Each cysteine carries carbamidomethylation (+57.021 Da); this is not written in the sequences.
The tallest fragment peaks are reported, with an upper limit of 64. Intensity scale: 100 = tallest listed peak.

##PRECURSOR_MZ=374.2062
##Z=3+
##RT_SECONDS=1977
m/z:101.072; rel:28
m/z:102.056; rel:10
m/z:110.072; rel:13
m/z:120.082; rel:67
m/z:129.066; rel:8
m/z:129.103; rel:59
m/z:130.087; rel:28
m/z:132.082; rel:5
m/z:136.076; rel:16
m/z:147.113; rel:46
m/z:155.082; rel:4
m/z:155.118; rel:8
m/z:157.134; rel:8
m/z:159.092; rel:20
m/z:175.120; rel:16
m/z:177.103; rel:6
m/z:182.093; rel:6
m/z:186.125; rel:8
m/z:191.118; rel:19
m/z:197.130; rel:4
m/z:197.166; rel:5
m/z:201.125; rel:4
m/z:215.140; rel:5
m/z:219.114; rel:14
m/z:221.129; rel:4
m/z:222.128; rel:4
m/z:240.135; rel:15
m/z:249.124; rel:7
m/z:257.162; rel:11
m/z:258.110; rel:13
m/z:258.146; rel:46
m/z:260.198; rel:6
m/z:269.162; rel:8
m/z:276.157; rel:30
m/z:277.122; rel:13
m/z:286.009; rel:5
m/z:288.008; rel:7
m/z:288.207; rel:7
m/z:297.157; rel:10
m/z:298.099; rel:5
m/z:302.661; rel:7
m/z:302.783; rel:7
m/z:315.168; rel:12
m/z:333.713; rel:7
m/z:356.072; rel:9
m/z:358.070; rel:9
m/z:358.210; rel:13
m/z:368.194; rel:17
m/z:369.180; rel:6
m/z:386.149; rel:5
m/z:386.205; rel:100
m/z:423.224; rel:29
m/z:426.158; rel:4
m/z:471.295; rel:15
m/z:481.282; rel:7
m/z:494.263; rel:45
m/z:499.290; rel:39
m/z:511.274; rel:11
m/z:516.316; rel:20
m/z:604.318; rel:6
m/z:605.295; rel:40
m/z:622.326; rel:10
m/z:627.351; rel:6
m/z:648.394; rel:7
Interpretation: KGEALQAFEK (99%)
Mods: none
Observed mass: 1119.597 Da
Fragment matches: 101.07 Q immonium; 102.06 E immonium; 120.08 F immonium; 129.10 y1-H2O; 130.09 y1-NH3; 147.11 y1; 186.13 b2; 191.12 internal AF-CO; 219.11 internal AF; 249.12 internal FE-CO; 258.11 internal GEA; 258.15 y2-H2O; 276.16 y2; 277.12 internal FE; 297.16 b3-H2O; 302.66 y5-H2O++; 315.17 b3; 358.21 a4; 369.18 b4-NH3; 386.21 b4; 423.22 y3; 471.30 a5; 481.28 b5-H2O; 494.26 y4; 499.29 b5; 605.30 y5-NH3; 622.33 y5; 627.35 b6

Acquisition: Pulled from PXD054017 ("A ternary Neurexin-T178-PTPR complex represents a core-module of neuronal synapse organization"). The study covers Mus musculus and Rattus norvegicus. Enzyme used for proteolysis: trypsin. Tandem mass spectra were obtained by HCD.